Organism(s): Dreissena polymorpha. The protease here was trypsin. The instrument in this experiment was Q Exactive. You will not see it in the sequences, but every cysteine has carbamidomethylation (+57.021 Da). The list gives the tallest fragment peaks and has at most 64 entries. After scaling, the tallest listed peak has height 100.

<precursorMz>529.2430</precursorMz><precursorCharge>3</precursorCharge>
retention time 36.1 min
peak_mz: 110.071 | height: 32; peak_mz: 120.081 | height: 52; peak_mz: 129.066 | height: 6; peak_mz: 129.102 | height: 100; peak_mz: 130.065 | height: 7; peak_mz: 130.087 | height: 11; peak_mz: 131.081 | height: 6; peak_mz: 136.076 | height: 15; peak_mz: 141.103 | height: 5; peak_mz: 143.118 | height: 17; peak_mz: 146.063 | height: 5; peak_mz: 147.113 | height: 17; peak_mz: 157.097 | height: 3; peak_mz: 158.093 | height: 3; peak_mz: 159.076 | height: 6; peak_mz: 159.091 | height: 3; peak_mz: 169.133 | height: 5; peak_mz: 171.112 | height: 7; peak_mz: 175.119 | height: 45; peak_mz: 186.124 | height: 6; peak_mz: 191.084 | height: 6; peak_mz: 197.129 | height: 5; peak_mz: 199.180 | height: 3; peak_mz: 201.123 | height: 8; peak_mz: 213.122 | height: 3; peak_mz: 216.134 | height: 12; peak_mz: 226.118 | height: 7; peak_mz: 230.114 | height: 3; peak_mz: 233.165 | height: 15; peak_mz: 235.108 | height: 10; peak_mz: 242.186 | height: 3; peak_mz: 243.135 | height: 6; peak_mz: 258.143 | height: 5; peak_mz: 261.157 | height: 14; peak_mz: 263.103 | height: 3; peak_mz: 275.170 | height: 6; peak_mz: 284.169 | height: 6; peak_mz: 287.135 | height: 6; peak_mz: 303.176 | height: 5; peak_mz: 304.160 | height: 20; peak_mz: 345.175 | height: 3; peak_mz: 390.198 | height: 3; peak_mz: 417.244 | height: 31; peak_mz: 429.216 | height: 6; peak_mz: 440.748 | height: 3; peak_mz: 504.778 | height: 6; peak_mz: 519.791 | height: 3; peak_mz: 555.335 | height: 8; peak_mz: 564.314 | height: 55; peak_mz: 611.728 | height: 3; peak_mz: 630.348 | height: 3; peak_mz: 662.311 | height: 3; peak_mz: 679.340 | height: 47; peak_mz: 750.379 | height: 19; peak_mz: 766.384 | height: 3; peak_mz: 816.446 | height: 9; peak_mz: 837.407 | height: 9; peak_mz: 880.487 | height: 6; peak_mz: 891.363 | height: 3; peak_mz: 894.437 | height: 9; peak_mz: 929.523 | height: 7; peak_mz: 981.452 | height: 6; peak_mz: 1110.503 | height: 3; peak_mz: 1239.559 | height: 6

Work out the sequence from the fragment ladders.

Precursor m/z 529.2430, charge 3+, neutral mass 1584.707 Da.

The y ions, taken from the C-terminus, build up from water plus a proton (19.018):
y1 175.119: +156.101 = R
y2 304.160: +129.041 = E
y3 417.244: +113.084 = L/I
y4 564.314: +147.070 = F
y5 679.340: +115.026 = D
y6 750.379: +71.039 = A
y7 837.407: +87.028 = S
y8 894.437: +57.030 = G
y9 981.452: +87.015 = S
y10 1110.503: +129.051 = E
y11 1239.559: +129.056 = E
Delta mass, final y ion to intact peptide (MH+): 346.16 = a gap, left open

The steps fix <346.16>EESGSADFLER, where a mass stands for residues that they leave open. Read L as L or I.

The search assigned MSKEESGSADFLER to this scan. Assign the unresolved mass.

346.16: MSK, 346.167 by calculation
Its calculated mass is 1584.709 Da, and the precursor gives 1584.707.

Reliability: very high
Peak identities:
y1: 175.119
y2: 304.160
y3: 417.244
y4: 564.314
y5: 679.340
y6: 750.379
y7: 837.407
y8: 894.437
y9: 981.452
y10: 1110.503
y11: 1239.559
y1-NH3: 158.093
y2-NH3: 287.135
y5-NH3: 662.311
a2: 191.084
int SA-CO: 131.081
int SA: 159.076
int SK: 216.134
int FL-CO: 233.165
int DF-CO: 235.108
int LE: 243.135
int KE: 258.143
int FL: 261.157
int DF: 263.103
int SKE: 345.175
imm. F: 120.081